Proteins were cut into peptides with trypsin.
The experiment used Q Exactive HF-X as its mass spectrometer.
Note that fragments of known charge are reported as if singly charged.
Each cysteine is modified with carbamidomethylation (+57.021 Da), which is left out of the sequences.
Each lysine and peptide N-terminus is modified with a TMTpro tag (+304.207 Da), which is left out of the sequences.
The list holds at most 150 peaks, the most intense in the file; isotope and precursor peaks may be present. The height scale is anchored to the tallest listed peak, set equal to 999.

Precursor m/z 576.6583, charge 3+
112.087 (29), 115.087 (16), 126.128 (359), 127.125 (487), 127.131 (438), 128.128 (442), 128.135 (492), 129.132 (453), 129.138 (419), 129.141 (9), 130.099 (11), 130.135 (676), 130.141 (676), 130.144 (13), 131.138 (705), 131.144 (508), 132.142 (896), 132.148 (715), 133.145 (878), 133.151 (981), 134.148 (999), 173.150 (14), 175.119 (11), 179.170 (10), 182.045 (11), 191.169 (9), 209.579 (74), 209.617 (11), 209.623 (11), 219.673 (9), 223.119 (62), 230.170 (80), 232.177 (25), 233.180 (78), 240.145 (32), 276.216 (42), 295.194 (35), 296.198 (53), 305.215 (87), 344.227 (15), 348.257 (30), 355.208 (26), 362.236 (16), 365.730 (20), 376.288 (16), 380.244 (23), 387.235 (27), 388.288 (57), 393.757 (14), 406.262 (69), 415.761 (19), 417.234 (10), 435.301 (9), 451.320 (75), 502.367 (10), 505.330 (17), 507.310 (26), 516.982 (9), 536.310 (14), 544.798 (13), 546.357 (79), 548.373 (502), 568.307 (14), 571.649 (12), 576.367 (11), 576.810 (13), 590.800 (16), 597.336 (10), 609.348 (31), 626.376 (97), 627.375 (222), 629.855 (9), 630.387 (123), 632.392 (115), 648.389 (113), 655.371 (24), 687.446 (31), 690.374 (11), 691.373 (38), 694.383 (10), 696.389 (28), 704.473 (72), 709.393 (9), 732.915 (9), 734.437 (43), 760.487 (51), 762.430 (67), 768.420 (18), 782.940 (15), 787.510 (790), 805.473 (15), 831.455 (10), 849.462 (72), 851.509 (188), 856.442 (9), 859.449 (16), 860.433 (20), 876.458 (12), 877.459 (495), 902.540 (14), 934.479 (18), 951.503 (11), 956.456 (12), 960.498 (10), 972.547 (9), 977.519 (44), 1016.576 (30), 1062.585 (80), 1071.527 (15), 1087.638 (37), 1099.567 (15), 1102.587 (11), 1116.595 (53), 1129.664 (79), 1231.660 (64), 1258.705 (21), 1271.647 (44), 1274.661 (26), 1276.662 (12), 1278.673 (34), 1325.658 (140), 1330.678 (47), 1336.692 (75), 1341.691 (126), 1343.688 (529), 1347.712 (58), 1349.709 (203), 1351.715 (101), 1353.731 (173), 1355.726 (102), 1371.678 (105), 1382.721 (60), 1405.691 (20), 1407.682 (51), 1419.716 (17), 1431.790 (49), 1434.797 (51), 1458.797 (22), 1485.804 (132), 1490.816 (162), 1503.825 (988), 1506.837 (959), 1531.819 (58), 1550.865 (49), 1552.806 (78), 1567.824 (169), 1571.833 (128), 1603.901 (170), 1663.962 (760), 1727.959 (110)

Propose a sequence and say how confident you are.
TELNDM[+15.9949]RPK
Est. probability: 99%
Alternatives: none in contention

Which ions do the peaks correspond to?
- 451.320: y1
- 548.373: y2
- 704.473: y3
- 851.509: y4
- 597.336: y7++
- 406.262: b1
- 648.389: b3
- 762.430: b4
- 877.459: b5
- 590.800: b7++
- 687.446: y3-NH3
- 344.227: y3-NH3++
- 787.510: y4-CH4SO
- 902.540: y5-CH4SO
- 1016.576: y6-CH4SO
- 1129.664: y7-CH4SO
- 1258.705: y8-CH4SO
- 859.449: b5-H2O
- 860.433: b5-NH3
- 960.498: b6-CH4SO
- 1116.595: b7-CH4SO
- 507.310: a2
- 734.437: a4
- 849.462: a5
- 1727.959: prec
- 112.087: imm(R-NH3)
- 305.215: whole tag
- 126.128: reporter
- 127.125: reporter
- 127.131: reporter
- 128.128: reporter
- 128.135: reporter
- 129.132: reporter
- 129.138: reporter
- 129.141: reporter
- 130.135: reporter
- 130.141: reporter
- 130.144: reporter
- 131.138: reporter
- 131.144: reporter
- 132.142: reporter
- 132.148: reporter
- 133.145: reporter
- 133.151: reporter
- 134.148: reporter

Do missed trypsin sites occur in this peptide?
Zero missed sites.

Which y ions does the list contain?
y1, y2, y3, y4 and y7.

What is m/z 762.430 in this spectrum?
m/z: 762.430 | Ion: b4 | Description: the first 4 residues (TELN), charge 1+

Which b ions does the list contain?
b1, b3, b4, b5 and b7.